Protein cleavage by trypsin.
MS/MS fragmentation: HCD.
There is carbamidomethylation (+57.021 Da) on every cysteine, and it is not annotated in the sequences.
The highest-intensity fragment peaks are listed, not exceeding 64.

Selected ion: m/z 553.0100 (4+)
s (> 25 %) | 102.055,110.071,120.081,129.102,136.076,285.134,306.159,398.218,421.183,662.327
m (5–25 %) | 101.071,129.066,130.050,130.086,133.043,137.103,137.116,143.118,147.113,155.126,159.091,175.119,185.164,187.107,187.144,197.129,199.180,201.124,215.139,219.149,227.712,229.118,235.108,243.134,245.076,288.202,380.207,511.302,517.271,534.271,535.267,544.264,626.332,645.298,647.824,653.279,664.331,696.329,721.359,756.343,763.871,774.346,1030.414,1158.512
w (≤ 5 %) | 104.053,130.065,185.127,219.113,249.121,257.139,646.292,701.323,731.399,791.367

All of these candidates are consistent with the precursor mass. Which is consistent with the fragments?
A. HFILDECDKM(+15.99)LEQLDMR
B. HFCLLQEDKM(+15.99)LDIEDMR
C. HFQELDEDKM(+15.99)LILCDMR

A: HFILDECDKM(+15.99)LEQLDMR. Matches (b and y ions) = 14 for A, 4 for B and 4 for C.

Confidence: 99%
Peak identities: 175.119 (y1+ +R), 306.159 (y2+ +M), 421.183 (y3+ +D), 534.271 (y4+ +L), 662.327 (y5+ +Q), 791.367 (y6+ +E), 285.134 (b2+ +HF), 398.218 (b3+ +I), 511.302 (b4+ +L), 626.332 (b5+ +D), 1030.414 (b8+ +ECD), 1158.512 (b9+ +K), 653.279 (b10++ +M(+15.99)), 774.346 (b12++ +LE), 645.298 (y5-NH3+), 380.207 (b3-H2O+), 701.323 (b11-NH3++), 257.139 (a2+), 201.124 (LD-CO internal), 215.139 (LE-CO internal), 229.118 (LD internal), 243.134 (LE internal), 245.076 (DE internal), 101.071 (imm Q), 102.055 (imm E), 104.053 (imm M), 110.071 (imm H), 120.081 (imm F), 133.043 (imm C(cam))